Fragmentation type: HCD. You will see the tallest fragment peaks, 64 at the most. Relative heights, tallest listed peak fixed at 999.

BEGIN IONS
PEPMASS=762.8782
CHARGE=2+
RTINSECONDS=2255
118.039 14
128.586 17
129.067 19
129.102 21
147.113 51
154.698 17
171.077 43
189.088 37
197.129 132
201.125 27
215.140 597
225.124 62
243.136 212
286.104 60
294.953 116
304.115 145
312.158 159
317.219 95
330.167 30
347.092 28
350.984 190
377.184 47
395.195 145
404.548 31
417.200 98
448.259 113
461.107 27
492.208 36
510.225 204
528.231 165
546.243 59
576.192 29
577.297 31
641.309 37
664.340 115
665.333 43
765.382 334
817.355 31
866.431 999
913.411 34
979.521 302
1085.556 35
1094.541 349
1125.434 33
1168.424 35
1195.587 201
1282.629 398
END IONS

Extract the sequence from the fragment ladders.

Since the precursor at m/z 762.8782 has charge 2+, its neutral mass is 1523.742 Da.

Take water plus a proton (19.018) as the start and read the y series from the C-terminus:
y1 147.113: +128.095 = K
y3 317.219: +170.106 = a gap consistent with A + V, or G + L/I
y4 448.259: +131.040 = M
y5 577.297: +129.038 = E
y6 664.340: +87.043 = S
y7 765.382: +101.042 = T
y8 866.431: +101.049 = T
y9 979.521: +113.090 = L/I
y10 1094.541: +115.020 = D
y11 1195.587: +101.046 = T
y12 1282.629: +87.042 = S
Final y -> MH+: 242.12 = a gap consistent with E + L/I, or K + N, or N + Q

We read the b series from the N-terminus, starting from a proton (1.007):
b2 243.136: +242.129 = a gap consistent with E + L/I, or K + N
b3 330.167: +87.031 = S
b5 546.243: +216.076 = a gap consistent with D + T, or E + S

These steps get as far as <242.129>STDLTTSEM<170.106>K, leaving the gaps open. Any L could be I.

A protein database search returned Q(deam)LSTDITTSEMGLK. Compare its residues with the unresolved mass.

Q(deam)L accounts for the 242.129 gap (calc. 242.127).
GL accounts for the 170.106 gap (calc. 170.106).
The whole peptide comes to 1523.739 Da, against 1523.742 measured.

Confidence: 0.99
Fragment matches:
147.113 → y1
317.219 → y3
448.259 → y4
577.297 → y5
664.340 → y6
765.382 → y7
866.431 → y8
979.521 → y9
1094.541 → y10
1195.587 → y11
1282.629 → y12
243.136 → b2
330.167 → b3
546.243 → b5
129.102 → y1-H2O
225.124 → b2-H2O
312.158 → b3-H2O
528.231 → b5-H2O
641.309 → b6-H2O
215.140 → a2
171.077 → internal ST-H2O
189.088 → internal ST
201.125 → internal LS
286.104 → internal STD-H2O
304.115 → internal STD
417.200 → internal LSTD